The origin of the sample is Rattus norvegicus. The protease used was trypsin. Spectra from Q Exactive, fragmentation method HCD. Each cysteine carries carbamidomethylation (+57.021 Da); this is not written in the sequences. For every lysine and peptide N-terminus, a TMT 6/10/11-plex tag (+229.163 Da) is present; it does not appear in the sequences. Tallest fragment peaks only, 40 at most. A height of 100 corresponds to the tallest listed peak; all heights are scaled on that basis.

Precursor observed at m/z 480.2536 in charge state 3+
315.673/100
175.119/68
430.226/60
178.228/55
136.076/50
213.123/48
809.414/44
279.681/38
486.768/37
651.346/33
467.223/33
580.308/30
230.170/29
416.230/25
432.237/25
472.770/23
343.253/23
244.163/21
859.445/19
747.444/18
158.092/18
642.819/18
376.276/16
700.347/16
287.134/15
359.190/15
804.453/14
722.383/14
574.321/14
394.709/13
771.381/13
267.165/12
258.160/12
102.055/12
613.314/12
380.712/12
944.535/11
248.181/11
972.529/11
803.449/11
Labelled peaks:
imm E	102.055
imm Y	136.076
y1-NH3+	158.092
y1+	175.119
cleaved tag	230.170
b2++	258.160
y2-NH3+	287.134
b3++	315.673
b4++	359.190
b5++	394.709
b6++	430.226
y3+	467.223
b7++	486.768
y4+	580.308
b3-NH3+	613.314
y5+	651.346
b4-NH3+	700.347
y6+	722.383
b5-NH3+	771.381
y7+	809.414
b6+	859.445
a7+	944.535
b7+	972.529
Proposed peptide: REDSAALYER (99%)
Modified residues: only the fixed ones | Bonds covered: 7 of 9 | From protein: Dimethylglycine dehydrogenase, mitochondrial (Dmgdh, Q63342) | Observed mass: 1437.739 Da | Order not fixed by the main ion series: R1-E2, Y8-E9